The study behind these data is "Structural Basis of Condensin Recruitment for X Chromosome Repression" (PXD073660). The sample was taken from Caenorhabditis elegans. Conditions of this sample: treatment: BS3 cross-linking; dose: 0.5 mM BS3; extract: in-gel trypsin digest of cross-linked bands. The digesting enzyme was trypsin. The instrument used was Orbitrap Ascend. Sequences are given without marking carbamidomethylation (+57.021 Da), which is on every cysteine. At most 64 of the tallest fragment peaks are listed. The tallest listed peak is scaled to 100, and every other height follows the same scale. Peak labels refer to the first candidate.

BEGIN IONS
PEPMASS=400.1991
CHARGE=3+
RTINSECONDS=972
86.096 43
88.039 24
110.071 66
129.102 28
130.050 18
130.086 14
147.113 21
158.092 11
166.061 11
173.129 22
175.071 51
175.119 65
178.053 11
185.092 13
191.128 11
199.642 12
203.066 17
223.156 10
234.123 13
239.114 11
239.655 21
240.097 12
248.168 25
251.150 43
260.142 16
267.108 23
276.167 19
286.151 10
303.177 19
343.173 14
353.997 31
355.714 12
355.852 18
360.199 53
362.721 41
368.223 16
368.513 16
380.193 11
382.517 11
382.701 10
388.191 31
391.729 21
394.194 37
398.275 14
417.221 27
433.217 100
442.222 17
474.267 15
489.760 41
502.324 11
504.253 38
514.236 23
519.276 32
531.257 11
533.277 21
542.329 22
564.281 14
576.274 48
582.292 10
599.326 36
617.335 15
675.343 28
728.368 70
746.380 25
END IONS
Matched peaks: 86.096: imm L/I, 88.039: a1, 110.071: imm H, 158.092: y1-NH3, 175.071: a2, 175.119: y1, 203.066: b2, 223.156: internal-LH-CO, 239.114: internal-HE-CO, 251.150: internal-LH, 267.108: internal-HE, 286.151: y2-NH3, 303.177: y2, 343.173: y3-NH3, 360.199: y3, 380.193: internal-LHE, 394.194: precursor-H2O^3, 417.221: y4, 433.217: y8-H2O^2, 442.222: y8^2, 489.760: y9-H2O^2, 504.253: y5, 533.277: y10-H2O^2, 599.326: y6-H2O, 617.335: y6, 728.368: y7-H2O, 746.380: y7
First choice: DSLHELSGGQR
Posterior probability: 0.99
Close rivals: -
Mods: none; Monoisotopic mass: 1197.5738 Da; Error: +1.4 ppm; Share of listed intensity explained: 56%; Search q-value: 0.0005; Taxon: Caenorhabditis elegans